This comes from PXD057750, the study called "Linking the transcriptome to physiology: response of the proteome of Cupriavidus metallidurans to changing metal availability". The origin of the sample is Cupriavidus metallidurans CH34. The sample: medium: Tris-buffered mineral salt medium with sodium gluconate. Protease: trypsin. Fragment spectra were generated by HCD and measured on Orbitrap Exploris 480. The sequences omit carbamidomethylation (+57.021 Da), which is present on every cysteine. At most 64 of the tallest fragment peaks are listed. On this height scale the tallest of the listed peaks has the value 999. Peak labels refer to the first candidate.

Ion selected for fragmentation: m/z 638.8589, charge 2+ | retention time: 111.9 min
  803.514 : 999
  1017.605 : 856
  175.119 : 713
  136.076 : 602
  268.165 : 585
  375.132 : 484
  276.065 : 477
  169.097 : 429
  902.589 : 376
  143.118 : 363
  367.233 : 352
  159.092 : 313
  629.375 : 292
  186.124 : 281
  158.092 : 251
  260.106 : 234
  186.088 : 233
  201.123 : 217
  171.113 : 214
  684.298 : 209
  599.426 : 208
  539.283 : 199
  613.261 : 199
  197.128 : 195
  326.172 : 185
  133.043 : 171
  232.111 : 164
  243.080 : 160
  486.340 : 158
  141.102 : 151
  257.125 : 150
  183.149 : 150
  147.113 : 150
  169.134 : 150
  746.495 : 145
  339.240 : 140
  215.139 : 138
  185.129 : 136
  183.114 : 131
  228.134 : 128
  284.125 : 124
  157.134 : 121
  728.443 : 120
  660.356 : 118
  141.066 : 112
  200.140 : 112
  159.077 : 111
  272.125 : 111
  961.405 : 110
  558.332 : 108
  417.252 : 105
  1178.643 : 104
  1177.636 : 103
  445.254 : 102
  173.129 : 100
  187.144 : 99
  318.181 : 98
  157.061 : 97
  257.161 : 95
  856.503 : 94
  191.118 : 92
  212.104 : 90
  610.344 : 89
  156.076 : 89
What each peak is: 133.043 -> imm. C(cam) | 158.092 -> y1-NH3 | 175.119 -> y1 | 232.111 -> a2 | 257.161 -> y2-NH3 | 260.106 -> b2 | 272.125 -> int DVG | 318.181 -> int GFI | 375.132 -> b3 | 417.252 -> int VGFI | 486.340 -> y4 | 599.426 -> y5 | 746.495 -> y6 | 803.514 -> y7 | 902.589 -> y8 | 1017.605 -> y9 | 1177.636 -> y10 | 1178.643 -> y10 13C
Likeliest peptide: VCDVGFIVIVR - 99%
Modified residues: only the fixed ones | Calculated mass: 1275.7009 Da | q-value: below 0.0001 | Protein: Extra-cytoplasmic solute receptor protein (bug, Q1LBK1) | Location: 128-138 | Stretches of unproven order: V8-V10